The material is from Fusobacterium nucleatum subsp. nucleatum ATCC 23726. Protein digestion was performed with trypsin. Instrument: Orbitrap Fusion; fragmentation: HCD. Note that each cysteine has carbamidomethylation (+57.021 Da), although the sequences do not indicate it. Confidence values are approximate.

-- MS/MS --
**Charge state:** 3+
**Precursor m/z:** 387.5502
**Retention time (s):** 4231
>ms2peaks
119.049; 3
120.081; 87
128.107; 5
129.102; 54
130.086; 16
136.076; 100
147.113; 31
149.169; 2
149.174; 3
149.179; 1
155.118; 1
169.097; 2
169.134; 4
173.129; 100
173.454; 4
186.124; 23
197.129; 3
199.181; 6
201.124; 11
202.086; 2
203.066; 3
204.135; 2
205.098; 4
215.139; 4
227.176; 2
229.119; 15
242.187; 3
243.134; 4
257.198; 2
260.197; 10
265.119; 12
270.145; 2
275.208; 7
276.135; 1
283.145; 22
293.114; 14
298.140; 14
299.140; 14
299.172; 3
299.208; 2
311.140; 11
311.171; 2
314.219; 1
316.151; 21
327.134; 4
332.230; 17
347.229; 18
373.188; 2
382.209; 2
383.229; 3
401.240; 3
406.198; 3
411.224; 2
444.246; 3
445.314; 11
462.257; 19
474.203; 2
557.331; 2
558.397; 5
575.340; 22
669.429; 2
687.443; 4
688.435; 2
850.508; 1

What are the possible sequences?
FYYEIIGKK [very strong, 99%]

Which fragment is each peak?
- 136.076: immonium Y
- 120.081: immonium F
- 129.102: y(1)-H2O
- 147.113: y(1)
- 186.124: internal-GK
- 283.145: a(2)
- 332.230: y(3)
- 130.086: y(1)-NH3
- 299.140: internal-YY-CO
- 293.114: internal-YE
- 265.119: internal-YE-CO
- 445.314: y(4)
- 311.140: b(2)
- 275.208: y(2)
- 199.181: internal-II-CO
- 558.397: y(5)
- 215.139: internal-EI-CO
- 327.134: internal-YY
- 687.443: y(6)
- 243.134: internal-EI
- 406.198: internal-YEI
- 299.208: internal-IGK
- 669.429: y(6)-H2O
- 227.176: internal-II
- 257.198: y(2)-H2O
- 474.203: b(3)
- 850.508: y(7)
- 314.219: y(3)-H2O

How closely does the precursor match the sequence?
Since the calculated m/z is 387.5499, the error works out to +0.9 ppm.